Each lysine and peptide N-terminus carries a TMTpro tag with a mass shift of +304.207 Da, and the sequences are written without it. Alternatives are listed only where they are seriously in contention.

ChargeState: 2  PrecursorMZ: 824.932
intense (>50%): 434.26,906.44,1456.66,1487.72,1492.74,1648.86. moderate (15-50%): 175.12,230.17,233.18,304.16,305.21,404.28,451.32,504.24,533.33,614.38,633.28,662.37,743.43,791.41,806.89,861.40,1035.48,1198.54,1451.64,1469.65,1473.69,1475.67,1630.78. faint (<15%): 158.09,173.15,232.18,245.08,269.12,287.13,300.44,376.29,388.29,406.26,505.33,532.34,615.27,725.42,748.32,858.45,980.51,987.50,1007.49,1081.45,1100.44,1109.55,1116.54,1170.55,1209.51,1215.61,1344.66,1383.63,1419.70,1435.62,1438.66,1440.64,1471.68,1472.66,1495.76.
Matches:
* EVEEDEYK: firm
Formula: C60[13C]14H115N11[15N]4O26; Calculated mass: 1647.8489 Da; Share of listed intensity explained: 40%; Bonds covered: 7 of 7; Taxon: Homo sapiens
What each peak is: precursor 1648.86, b(1) 434.26, b(5) 906.44, y(1) 451.32, b(6) 1035.48, y(3) 743.43, tag ion 305.21, y(2) 614.38, b(3) 662.37, b(7) 1198.54, b(2) 533.33, b(4) 791.41, y(5) 987.50, a(1) 406.26, y(4) 858.45, y(6) 1116.54, y(7) 1215.61, y(3)-H2O 725.42, a(2) 505.33, a(7) 1170.55, a(6) 1007.49

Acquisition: Sample source (organism): Homo sapiens. The study seeks molecular signatures of myocardial recovery (reverse remodeling) after left ventricular assist device support in heart failure. Paired pre- and post-LVAD myocardial samples from responders and non-responders, plus non-failing control hearts, were profiled by RNA-seq and TMT proteomics and phosphoproteomics, with follow-up in rodent cardiomyocytes and engineered heart tissues. enzyme=trypsin. Measured on Q Exactive HF-X. Where isotope peaks gave a fragment's charge, it was converted to its singly charged m/z.